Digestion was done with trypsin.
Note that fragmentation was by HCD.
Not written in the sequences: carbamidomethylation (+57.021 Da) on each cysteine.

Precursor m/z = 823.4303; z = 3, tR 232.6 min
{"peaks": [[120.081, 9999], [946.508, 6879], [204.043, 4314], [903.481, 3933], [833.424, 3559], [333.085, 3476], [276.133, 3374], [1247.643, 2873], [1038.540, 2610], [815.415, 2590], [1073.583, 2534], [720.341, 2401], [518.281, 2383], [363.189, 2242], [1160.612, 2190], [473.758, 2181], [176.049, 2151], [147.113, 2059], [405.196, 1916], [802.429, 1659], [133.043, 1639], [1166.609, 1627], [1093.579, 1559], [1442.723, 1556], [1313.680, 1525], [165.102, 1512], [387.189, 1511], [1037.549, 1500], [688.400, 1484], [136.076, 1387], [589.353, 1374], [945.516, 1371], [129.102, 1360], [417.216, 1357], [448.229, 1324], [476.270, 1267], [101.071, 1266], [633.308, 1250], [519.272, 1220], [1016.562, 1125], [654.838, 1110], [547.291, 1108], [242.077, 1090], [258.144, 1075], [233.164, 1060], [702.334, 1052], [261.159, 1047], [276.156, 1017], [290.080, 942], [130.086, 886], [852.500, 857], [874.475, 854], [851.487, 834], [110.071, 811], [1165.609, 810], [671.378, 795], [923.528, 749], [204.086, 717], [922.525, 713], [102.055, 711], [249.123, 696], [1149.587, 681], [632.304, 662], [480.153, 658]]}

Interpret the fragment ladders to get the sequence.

The precursor's neutral mass is 2467.269 Da, given m/z 823.4303 and charge 3+.

Take water plus a proton (19.018) as the start and read the y series from the C-terminus:
y1 147.113: +128.095 = K
y2 276.156: +129.043 = E
y3 405.196: +129.040 = E
y4 518.281: +113.085 = L/I
y(n) 802.429: +284.148 = a gap that could be Q + R
y(n) 903.481: +101.052 = T
y(n) 1016.562: +113.081 = L/I
y(n) 1073.583: +57.021 = G
y(n) 1160.612: +87.029 = S
y(n) 1247.643: +87.031 = S
Subtract the last y ion from the whole peptide (MH+): 1220.63 = a gap that this step does not resolve

The b ions, taken from the N-terminus, build up from a proton (1.007):
b(n) 448.229: +447.222 = a gap that this step does not resolve
b(n) 519.272: +71.043 = A
b(n) 633.308: +114.036 = N
b(n) 720.341: +87.033 = S
b(n) 833.424: +113.083 = L/I
b(n) 946.508: +113.084 = L/I
b(n) 1093.579: +147.071 = F

Between the cleavages of b 1093.579 and y 1247.643, by the precursor mass: 128.06 = Q

From these steps alone: {447.222}ANSLLFQSSGLT{284.148}LEEK. I and L are not distinguished.

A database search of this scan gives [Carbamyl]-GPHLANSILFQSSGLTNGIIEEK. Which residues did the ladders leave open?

[Carbamyl]-GPHL weighs 447.223, for the gap of 447.222.
NGI weighs 284.148, for the gap of 284.148.
Its calculated mass is 2467.271 Da, and the precursor gives 2467.269.

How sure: secure
Fragment ions:
mz,ion
147.113,y1+
276.156,y2+
405.196,y3+
518.281,y4+
802.429,y7+
903.481,y8+
1016.562,y9+
1073.583,y10+
1160.612,y11+
1247.643,y12+
448.229,b4+
519.272,b5+
633.308,b6+
720.341,b7+
833.424,b8+
417.216,b8++
946.508,b9+
473.758,b9++
1093.579,b10+
547.291,b10++
654.838,b12++
129.102,y1-H2O+
130.086,y1-NH3+
258.144,y2-H2O+
387.189,y3-H2O+
702.334,b7-H2O+
815.415,b8-H2O+
233.164,internal LF-CO
261.159,internal LF
276.133,internal FQ
101.071,immonium Q
102.055,immonium E
110.071,immonium H
120.081,immonium F